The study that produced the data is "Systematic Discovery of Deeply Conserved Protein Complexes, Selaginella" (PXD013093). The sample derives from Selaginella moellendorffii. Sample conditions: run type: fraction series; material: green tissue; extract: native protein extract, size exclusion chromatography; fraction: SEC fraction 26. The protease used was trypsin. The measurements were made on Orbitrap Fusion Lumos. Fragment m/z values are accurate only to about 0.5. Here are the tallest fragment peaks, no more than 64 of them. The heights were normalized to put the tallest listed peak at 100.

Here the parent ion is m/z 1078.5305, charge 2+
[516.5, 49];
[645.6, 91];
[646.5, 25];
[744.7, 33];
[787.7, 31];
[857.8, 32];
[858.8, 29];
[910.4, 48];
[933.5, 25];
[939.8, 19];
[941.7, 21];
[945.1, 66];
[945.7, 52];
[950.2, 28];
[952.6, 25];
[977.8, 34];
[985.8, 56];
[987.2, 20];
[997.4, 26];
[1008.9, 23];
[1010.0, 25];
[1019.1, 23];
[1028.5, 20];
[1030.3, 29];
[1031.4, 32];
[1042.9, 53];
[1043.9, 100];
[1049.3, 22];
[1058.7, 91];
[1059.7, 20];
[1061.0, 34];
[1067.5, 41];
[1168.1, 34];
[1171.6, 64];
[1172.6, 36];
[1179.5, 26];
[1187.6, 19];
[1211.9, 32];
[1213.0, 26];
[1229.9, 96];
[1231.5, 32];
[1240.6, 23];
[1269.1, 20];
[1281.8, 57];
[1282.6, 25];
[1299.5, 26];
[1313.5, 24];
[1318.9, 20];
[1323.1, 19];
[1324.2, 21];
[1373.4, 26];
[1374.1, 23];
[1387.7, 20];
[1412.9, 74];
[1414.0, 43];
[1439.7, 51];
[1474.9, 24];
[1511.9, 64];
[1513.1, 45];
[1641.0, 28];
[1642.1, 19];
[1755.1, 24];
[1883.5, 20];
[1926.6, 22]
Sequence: (-17.03)-QDMVDDEELLQLVELEVR
Conf.: good, 90%
Next best: nothing close
Formula: C92H150N22O35S
Mass error: +5.1 ppm
Share of listed intensity explained: 41%
Cleavages seen: 7 of 17
Taxon: Selaginella moellendorffii
Neutral mass: 2155.046 Da
Stretches of unproven order: Q1-E8, L15-R18
Assignments:
[516.5, 49] [y4];
[645.6, 91] [y5];
[646.5, 25] [y5 iso1];
[744.7, 33] [y6];
[787.7, 31] [?];
[857.8, 32] [y7];
[858.8, 29] [?];
[910.4, 48] [?];
[933.5, 25] [?];
[939.8, 19] [?];
[941.7, 21] [?];
[945.1, 66] [?];
[945.7, 52] [b8];
[950.2, 28] [?];
[952.6, 25] [?];
[977.8, 34] [?];
[985.8, 56] [y8];
[987.2, 20] [?];
[997.4, 26] [?];
[1008.9, 23] [?];
[1010.0, 25] [?];
[1019.1, 23] [?];
[1028.5, 20] [?];
[1030.3, 29] [?];
[1031.4, 32] [?];
[1042.9, 53] [?];
[1043.9, 100] [?];
[1049.3, 22] [?];
[1058.7, 91] [b9];
[1059.7, 20] [b9 iso1];
[1061.0, 34] [?];
[1067.5, 41] [?];
[1168.1, 34] [?];
[1171.6, 64] [b10];
[1172.6, 36] [b10 iso1];
[1179.5, 26] [?];
[1187.6, 19] [?];
[1211.9, 32] [y10];
[1213.0, 26] [y10 iso1];
[1229.9, 96] [?];
[1231.5, 32] [?];
[1240.6, 23] [?];
[1269.1, 20] [?];
[1281.8, 57] [b11-H2O];
[1282.6, 25] [?];
[1299.5, 26] [?];
[1313.5, 24] [?];
[1318.9, 20] [?];
[1323.1, 19] [y11-H2O];
[1324.2, 21] [?];
[1373.4, 26] [?];
[1374.1, 23] [?];
[1387.7, 20] [?];
[1412.9, 74] [b12];
[1414.0, 43] [b12 iso1];
[1439.7, 51] [?];
[1474.9, 24] [?];
[1511.9, 64] [b13];
[1513.1, 45] [b13 iso1];
[1641.0, 28] [b14];
[1642.1, 19] [b14 iso1];
[1755.1, 24] [?];
[1883.5, 20] [?];
[1926.6, 22] [?]